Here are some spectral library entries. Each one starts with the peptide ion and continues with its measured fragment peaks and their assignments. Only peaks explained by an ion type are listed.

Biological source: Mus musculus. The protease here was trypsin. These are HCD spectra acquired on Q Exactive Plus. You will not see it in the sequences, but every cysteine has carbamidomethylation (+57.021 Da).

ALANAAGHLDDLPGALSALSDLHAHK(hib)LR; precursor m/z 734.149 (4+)
110.072 393 imm. H
155.081 265 PG internal
157.134 863 a2
175.119 189 y1
185.129 583 b2
226.120 578 PGA internal
339.204 305 LPGA internal
424.250 250 y6^2
480.793 174 y7^2
497.276 132 PGALSA internal
581.828 182 y9^2
638.364 281 y10^2
639.396 405 y4
673.874 306 y11^2
694.349 223 b15^2
710.436 493 y5
717.396 568 y12^2
717.901 624 y12^2 iso1
773.948 335 y13^2
809.462 212 y14^2
837.971 539 y15^2
847.495 518 y6
886.493 685 y16^2
960.575 201 y7
1049.503 561 b11
1075.586 193 y8
1162.622 999 y9
1174.601 151 y21-17^2
1275.712 240 y10
1433.782 173 y12
Confidence: 90%

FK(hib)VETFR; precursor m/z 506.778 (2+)
120.081 800 imm. F
158.093 45 y1-17
175.119 180 y1
201.124 23 VE-28 internal
221.129 28 TF-28 internal
229.119 35 VE internal
249.124 28 TF internal
305.161 75 y2-17
312.155 16 VET-18 internal
322.188 33 y2
330.164 29 VET internal
334.214 54 a2
344.201 24 b2-18
345.181 49 b2-17
362.209 117 b2
406.209 52 y3-17
423.236 161 y3
433.244 21 y6^2
461.277 23 b3
534.270 48 y4-18
535.257 20 y4-17
552.280 324 y4
633.338 23 y5-18
634.327 30 y5-17
651.348 999 y5
847.469 23 y6-18
865.480 251 y6
Confidence: 90%

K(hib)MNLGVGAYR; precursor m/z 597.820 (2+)
104.053 29 imm. M
136.076 57 imm. Y
158.093 32 y1-17
175.119 197 y1
187.145 296 a1
200.141 30 NL-28 internal
228.136 48 NL internal
246.091 20 MN internal
270.182 992 LGV internal
318.185 51 a2
321.157 82 y2-17
328.170 42 b2-18
338.186 43 y2
346.180 124 b2
409.222 41 y3
442.217 44 b3-18
449.216 49 y4-17
460.223 250 b3
466.242 215 y4
565.312 91 y5
573.303 31 b4
605.310 34 y6-17
622.333 621 y6
630.327 21 b5
712.374 17 b6-17
718.395 15 y7-17
735.418 289 y7
832.438 119 y8-17
849.461 999 y8
963.476 53 y9-17
980.501 429 y9
Confidence: 90%

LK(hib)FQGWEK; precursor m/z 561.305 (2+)
102.055 33 imm. E
120.081 134 imm. F
129.103 181 y1-18
130.087 101 y1-17
147.113 189 y1
159.092 109 imm. W
216.114 32 GW-28 internal
244.110 104 GW internal
258.146 181 y2-18
276.134 111 FQ internal
276.158 118 y2
300.229 124 a2
310.214 34 b2-18
311.197 127 b2-17
316.131 48 WE internal
328.224 271 b2
333.156 217 FQG internal
334.214 90 K(hib)F-28 internal
355.142 50 GWE-18 internal
362.210 33 K(hib)F internal
372.169 41 QGW internal
373.155 41 GWE internal
462.237 109 y3
475.296 26 b3
490.271 52 K(hib)FQ internal
504.763 55 y7^2
519.257 409 y4
629.305 79 y5-18
630.291 190 y5-17
647.318 168 y5
660.376 26 b5
776.376 37 y6-18
794.386 999 y6
1008.520 295 y7
Confidence: 90%

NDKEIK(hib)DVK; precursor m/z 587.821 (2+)
129.103 999 y1-18
130.087 295 y1-17
147.113 582 y1
202.083 117 a2
228.171 112 y2-18
230.078 142 b2
244.130 105 DK internal
246.182 839 y2
328.224 53 IK(hib) internal
330.167 163 K(hib)D internal
340.161 48 b3-18
341.146 105 b3-17
358.173 85 b3
361.208 212 y3
429.237 76 K(hib)DV internal
443.251 111 IK(hib)D internal
469.206 105 b4-18
470.189 131 b4-17
473.286 157 y7^2
487.216 235 b4
530.801 175 y8^2
572.297 87 EIK(hib)D internal
575.343 331 y4
578.818 36 precursor-18^2
579.311 158 precursor-17^2
583.278 59 b5-17
600.302 112 b5
688.427 401 y5
799.463 180 y6-18
814.431 64 b6
817.469 567 y6
911.450 38 b7-18
912.439 72 b7-17
929.462 183 b7
945.566 226 y7
1060.594 59 y8
Confidence: 90%